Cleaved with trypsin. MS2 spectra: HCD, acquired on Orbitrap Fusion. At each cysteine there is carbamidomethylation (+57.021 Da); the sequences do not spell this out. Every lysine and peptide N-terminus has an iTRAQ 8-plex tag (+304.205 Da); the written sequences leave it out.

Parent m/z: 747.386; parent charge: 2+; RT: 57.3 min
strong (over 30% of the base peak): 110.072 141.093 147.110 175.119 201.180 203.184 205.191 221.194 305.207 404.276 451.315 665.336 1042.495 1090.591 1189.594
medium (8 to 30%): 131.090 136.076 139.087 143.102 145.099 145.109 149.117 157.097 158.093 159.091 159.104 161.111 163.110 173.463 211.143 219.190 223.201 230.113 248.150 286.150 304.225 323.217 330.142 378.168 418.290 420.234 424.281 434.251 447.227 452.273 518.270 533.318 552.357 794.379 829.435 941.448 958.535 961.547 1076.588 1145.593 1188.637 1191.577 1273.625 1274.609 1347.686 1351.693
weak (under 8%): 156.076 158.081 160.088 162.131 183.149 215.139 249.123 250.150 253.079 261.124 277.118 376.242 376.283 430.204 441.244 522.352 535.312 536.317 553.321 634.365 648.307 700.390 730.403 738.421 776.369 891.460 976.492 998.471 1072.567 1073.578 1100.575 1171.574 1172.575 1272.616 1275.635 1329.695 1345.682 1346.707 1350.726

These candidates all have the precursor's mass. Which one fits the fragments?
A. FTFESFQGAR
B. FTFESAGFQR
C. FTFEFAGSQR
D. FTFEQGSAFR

Candidate C: FTFEFAGSQR. b and y ions with a match: 10 for A, 10 for B, 13 for C and 10 for D.

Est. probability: 0.99
Labelled peaks:
* 158.09 = y1-NH3
* 175.12 = y1
* 286.15 = y2-NH3
* 424.28 = a1
* 430.20 = y4-NH3
* 447.23 = y4
* 452.27 = b1
* 518.27 = y5
* 535.31 = b2-H2O
* 553.32 = b2
* 648.31 = y6-NH3
* 665.34 = y6
* 700.39 = b3
* 776.37 = y7-H2O
* 794.38 = y7
* 829.44 = b4
* 941.45 = y8
* 976.49 = b5
* 1042.50 = y9
* 1191.58 = b8